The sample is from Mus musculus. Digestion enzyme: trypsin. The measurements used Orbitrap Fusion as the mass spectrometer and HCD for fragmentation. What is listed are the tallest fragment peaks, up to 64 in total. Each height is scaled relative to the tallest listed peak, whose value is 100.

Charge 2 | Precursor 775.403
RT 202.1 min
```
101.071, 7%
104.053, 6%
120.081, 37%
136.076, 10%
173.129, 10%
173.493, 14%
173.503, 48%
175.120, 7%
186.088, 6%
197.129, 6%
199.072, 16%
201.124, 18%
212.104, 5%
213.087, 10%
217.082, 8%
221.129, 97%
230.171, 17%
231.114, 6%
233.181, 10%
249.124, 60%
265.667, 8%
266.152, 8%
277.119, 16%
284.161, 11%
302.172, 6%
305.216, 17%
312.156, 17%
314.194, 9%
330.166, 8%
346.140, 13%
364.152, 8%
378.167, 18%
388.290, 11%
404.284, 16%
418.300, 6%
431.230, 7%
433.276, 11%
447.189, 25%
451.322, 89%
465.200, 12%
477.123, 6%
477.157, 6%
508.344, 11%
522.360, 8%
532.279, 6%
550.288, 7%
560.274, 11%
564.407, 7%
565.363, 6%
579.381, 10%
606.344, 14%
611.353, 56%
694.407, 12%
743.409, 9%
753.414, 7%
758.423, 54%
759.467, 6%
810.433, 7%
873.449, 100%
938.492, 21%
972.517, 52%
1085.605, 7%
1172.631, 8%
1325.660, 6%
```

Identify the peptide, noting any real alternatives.
#1 TFESLVDFC[Carbamidomethyl]K[TMTpro] | 0.99

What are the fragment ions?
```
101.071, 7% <?>
104.053, 6% <?>
120.081, 37% <imm. F>
136.076, 10% <?>
173.129, 10% <internal SL-CO>
173.493, 14% <?>
173.503, 48% <?>
175.120, 7% <?>
186.088, 6% <?>
197.129, 6% <?>
199.072, 16% <internal ES-H2O>
201.124, 18% <internal SL>
212.104, 5% <?>
213.087, 10% <?>
217.082, 8% <internal ES>
221.129, 97% <a(2)+>
230.171, 17% <?>
231.114, 6% <b(2)-H2O+>
233.181, 10% <?>
249.124, 60% <b(2)+>
265.667, 8% <?>
266.152, 8% <?>
277.119, 16% <internal FE>
284.161, 11% <?>
302.172, 6% <?>
305.216, 17% <whole tag>
312.156, 17% <internal ESL-H2O>
314.194, 9% <?>
330.166, 8% <internal ESL>
346.140, 13% <internal FES-H2O>
364.152, 8% <internal FES>
378.167, 18% <b(3)+>
388.290, 11% <?>
404.284, 16% <?>
418.300, 6% <?>
431.230, 7% <?>
433.276, 11% <?>
447.189, 25% <b(4)-H2O+>
451.322, 89% <y(1)+>
465.200, 12% <b(4)+>
477.123, 6% <?>
477.157, 6% <?>
508.344, 11% <?>
522.360, 8% <?>
532.279, 6% <?>
550.288, 7% <?>
560.274, 11% <b(5)-H2O+>
564.407, 7% <?>
565.363, 6% <?>
579.381, 10% <?>
606.344, 14% <?>
611.353, 56% <y(2)+>
694.407, 12% <?>
743.409, 9% <?>
753.414, 7% <?>
758.423, 54% <y(3)+>
759.467, 6% <?>
810.433, 7% <?>
873.449, 100% <y(4)+>
938.492, 21% <?>
972.517, 52% <y(5)+>
1085.605, 7% <y(6)+>
1172.631, 8% <y(7)+>
1325.660, 6% <?>
```